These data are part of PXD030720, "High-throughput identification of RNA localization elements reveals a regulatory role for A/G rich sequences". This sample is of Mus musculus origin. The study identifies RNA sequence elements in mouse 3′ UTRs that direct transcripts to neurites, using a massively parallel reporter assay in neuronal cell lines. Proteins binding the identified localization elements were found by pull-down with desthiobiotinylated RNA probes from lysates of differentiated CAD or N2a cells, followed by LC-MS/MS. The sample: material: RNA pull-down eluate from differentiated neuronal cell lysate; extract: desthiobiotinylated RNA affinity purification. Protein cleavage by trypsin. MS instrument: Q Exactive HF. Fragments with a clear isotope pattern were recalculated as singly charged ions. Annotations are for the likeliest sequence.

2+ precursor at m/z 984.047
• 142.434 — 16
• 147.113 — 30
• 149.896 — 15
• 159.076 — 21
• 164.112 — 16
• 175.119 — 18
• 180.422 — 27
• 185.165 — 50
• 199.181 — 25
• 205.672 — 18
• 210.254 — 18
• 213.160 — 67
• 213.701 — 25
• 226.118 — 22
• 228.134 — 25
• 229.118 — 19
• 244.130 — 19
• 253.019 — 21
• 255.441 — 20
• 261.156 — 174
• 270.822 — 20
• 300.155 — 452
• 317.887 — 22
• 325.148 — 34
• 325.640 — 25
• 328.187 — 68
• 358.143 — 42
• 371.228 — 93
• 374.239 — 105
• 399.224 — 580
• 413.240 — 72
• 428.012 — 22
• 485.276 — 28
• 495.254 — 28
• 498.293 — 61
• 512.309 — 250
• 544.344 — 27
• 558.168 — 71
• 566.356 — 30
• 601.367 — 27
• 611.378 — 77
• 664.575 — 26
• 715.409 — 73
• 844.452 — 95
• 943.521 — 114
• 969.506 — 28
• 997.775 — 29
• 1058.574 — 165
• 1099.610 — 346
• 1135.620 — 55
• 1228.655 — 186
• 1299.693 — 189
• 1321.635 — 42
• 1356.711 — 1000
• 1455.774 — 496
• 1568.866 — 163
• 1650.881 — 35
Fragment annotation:
147.11,y1
159.08,a2
185.17,int. LV-CO
213.16,int. LV
228.13,int. IN
229.12,int. DL
244.13,y2-NH3
261.16,y2
300.16,b3
328.19,int. DLV
371.23,a4
374.24,y3
399.22,b4
512.31,b5
544.34,y5
601.37,y6
611.38,b6
715.41,y7
844.45,y8
943.52,y9
1099.61,y11
1228.66,y12
1299.69,y13
1356.71,y14
1455.77,y15
1568.87,y16
Shortlist:
1. ADLVIVGAEGVVENGGIINK (very high)
PTMs: none; Theoretical neutral mass: 1966.0735 Da; Intensity explained: 82%; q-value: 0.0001; Source protein: Translation initiation factor eIF2B subunit alpha (Eif2b1, Q99LC8); Position in protein: 190-209; Protein's organism: Mus musculus; Neutral mass: 1966.079 Da; Residues the ladder does not order: A1-L3, G10-V11, G16-I17